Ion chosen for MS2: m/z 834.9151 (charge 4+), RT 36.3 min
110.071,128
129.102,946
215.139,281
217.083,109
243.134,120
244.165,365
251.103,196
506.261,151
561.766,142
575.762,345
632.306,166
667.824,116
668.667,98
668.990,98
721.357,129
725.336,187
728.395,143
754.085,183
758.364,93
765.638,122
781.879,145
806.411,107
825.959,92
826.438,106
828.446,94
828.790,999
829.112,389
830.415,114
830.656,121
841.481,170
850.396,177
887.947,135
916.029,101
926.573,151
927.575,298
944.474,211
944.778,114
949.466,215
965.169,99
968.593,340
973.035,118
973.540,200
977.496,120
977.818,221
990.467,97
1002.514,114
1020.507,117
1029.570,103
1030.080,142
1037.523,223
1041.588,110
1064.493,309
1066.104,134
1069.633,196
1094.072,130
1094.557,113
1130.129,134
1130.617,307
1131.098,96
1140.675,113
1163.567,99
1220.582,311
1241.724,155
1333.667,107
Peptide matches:
1. DYKVESSFGHIADLPSKELGVDVENDFTPK - 99%
Chemical formula: C149H226N36O51
Calculated mass: 3335.6198 Da
Mass error: +3.5 ppm
Intensity explained: 42%
Cleavages seen: 16 of 29
Source protein: DNA topoisomerase 1 (topA, F0RCB6)
Protein positions: 24-53
Neutral mass: 3335.631 Da
Order not fixed by the main ion series: D1-K3, E5-H10, S16-E18, N25-T28, P29-K30
Ion assignments: y1-H2O 129.10, y2 244.17, b10²⁺ 575.76, y11 1220.58, y9 1064.49, y19²⁺ 1037.52, y8 949.47, a2 251.10, b13²⁺ 725.34, y7 850.40, b11²⁺ 632.31, b4 506.26, b14²⁺ 781.88, y16²⁺ 887.95, y20²⁺ 1094.07, y6 721.36, immonium H 110.07, parent-NH3⁴⁺ 830.66, y27³⁺ 977.50, b12²⁺ 667.82, b15²⁺ 830.42, y12 1333.67, y10 1163.57, b18³⁺ 668.67

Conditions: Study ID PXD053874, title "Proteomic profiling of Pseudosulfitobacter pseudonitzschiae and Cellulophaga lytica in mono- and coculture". The study's record names Cellulophaga lytica and Pseudosulfitobacter pseudonitzschiae. Sample details: material: cells from agar colonies; medium: RMAR agar (1.2% agar). Protease: trypsin. Instrument: Orbitrap Exploris 480, HCD.